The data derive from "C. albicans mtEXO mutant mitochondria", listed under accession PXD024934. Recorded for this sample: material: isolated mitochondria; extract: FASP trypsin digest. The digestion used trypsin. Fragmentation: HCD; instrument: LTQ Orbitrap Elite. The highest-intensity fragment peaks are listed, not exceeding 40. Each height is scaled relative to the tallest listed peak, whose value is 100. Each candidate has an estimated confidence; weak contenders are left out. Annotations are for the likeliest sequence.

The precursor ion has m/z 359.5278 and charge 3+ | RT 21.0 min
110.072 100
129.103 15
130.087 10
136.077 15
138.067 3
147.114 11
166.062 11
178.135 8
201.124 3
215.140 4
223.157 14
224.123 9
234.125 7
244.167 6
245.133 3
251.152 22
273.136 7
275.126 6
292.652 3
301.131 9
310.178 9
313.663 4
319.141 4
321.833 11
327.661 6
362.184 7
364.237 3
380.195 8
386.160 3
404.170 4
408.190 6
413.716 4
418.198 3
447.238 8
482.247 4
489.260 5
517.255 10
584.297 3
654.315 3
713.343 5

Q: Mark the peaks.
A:
  110.07 imm. H
  251.15 b2
  129.10 y1-H2O
  136.08 imm. Y
  223.16 a2
  147.11 y1
  321.83 y7³⁺
  517.26 int(HLEH)
  130.09 y1-NH3
  310.18 y2
  224.12 y3²⁺
  301.13 int(HY)
  447.24 y3
  380.20 int(HLE)
  273.14 int(HY-CO)
  362.18 int(HLE-H2O)
  275.13 int(HH)
  713.34 y5
  482.25 y7²⁺
  404.17 int(EHH)
  413.72 y6²⁺
  584.30 y4
  386.16 int(EHH-H2O)
  292.65 y4²⁺
  364.24 b3

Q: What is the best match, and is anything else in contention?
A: LHLEHHYK
Posterior probability: 0.99